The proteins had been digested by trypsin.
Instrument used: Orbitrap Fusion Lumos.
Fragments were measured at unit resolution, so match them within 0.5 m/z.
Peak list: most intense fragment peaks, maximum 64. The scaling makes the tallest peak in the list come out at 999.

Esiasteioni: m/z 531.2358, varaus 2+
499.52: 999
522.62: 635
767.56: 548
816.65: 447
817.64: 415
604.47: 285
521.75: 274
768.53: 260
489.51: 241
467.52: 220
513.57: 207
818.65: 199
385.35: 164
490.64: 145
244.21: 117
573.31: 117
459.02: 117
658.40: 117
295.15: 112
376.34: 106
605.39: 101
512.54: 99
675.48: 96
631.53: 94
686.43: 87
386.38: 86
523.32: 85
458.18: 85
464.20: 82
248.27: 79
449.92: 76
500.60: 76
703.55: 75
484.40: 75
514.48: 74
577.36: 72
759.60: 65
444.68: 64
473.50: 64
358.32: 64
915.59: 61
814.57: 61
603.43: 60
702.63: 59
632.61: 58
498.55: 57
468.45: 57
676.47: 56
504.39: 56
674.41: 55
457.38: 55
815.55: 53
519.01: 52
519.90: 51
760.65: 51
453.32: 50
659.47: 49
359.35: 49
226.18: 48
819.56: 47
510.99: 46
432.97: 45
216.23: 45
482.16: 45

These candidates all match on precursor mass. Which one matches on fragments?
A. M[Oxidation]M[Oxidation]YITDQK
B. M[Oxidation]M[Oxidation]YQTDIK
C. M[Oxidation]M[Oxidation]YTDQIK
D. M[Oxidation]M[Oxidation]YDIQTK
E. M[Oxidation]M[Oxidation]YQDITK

D fits best.

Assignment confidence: secure, 99%
Matched peaks:
y2	248.27
y3	376.34
y4	489.51
y5	604.47
y6	767.56
b2	295.15
b3	458.18
b4	573.31
b5	686.43
b6	814.57
b7	915.59
y3-H2O	358.32
a5	658.40
precursor-H2O(2+)	522.62
y5+i	605.39
y6+i	768.53